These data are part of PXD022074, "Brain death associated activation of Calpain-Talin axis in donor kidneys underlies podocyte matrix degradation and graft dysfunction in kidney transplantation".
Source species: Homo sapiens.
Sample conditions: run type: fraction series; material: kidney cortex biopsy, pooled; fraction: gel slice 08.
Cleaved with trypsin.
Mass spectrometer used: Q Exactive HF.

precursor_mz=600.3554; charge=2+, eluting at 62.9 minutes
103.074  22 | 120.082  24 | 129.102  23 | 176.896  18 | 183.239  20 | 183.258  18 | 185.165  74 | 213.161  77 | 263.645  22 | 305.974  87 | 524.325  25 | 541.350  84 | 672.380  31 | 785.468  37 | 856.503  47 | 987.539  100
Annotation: y9 = 987.539; y5 = 541.350; b2 = 213.161; a2 = 185.165; y8 = 856.503; y7 = 785.468; y6 = 672.380; y5-17 = 524.325
Hits:
1. LVMALMPVGLR (confidence 99%)
Chemical formula: C54H98N14O12S2
Calculated monoisotopic mass: 1198.6930 Da
Precursor error: +2.7 ppm
Share of listed intensity explained: 67%
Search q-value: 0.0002
From protein: Sodium/glucose cotransporter 4 (SLC5A9, Q2M3M2)
Protein positions: 373-383